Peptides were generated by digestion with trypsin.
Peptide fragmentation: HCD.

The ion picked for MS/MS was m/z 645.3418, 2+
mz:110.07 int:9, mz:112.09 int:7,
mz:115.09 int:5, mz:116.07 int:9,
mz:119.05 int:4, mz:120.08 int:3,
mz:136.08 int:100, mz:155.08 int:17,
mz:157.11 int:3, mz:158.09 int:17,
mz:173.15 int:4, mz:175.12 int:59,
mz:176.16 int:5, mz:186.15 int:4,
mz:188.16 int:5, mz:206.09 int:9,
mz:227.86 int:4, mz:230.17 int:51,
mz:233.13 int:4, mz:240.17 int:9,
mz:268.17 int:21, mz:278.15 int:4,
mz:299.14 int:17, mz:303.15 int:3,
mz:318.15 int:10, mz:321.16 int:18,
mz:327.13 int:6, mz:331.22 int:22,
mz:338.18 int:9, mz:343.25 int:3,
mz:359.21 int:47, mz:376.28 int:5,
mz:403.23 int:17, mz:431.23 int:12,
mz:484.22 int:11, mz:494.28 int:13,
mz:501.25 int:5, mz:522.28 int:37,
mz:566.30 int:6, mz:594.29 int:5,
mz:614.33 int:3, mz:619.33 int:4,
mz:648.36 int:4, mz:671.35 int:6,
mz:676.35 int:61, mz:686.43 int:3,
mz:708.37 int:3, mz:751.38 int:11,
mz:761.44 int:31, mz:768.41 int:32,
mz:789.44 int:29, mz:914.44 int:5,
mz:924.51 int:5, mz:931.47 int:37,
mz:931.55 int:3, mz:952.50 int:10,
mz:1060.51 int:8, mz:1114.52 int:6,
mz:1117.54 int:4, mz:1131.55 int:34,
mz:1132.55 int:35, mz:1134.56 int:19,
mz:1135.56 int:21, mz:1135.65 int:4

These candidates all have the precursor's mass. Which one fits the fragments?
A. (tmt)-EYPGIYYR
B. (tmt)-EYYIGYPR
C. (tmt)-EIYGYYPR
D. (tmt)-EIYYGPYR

(A)
Matched fragment ions of the b and y series: 13 for A, 5 for B, 3 for C and 5 for D.

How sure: 99%
Fragment annotation:
* 112.09 = immonium R-17
* 136.08 = immonium Y
* 155.08 = PG internal
* 157.11 = y(1)-18
* 158.09 = y(1)-17
* 175.12 = y(1)
* 230.17 = tag ion
* 268.17 = PGI internal
* 299.14 = YY-28 internal
* 318.15 = YPG internal
* 321.16 = y(2)-17
* 327.13 = YY internal
* 331.22 = a(1)
* 338.18 = y(2)
* 359.21 = b(1)
* 431.23 = YPGI internal
* 484.22 = y(3)-17
* 494.28 = a(2)
* 501.25 = y(3)
* 522.28 = b(2)
* 594.29 = PGIYY internal
* 614.33 = y(4)
* 619.33 = b(3)
* 648.36 = a(4)
* 671.35 = y(5)
* 676.35 = b(4)
* 751.38 = y(6)-17
* 761.44 = a(5)
* 768.41 = y(6)
* 789.44 = b(5)
* 914.44 = y(7)-17
* 924.51 = a(6)
* 931.47 = y(7)
* 952.50 = b(6)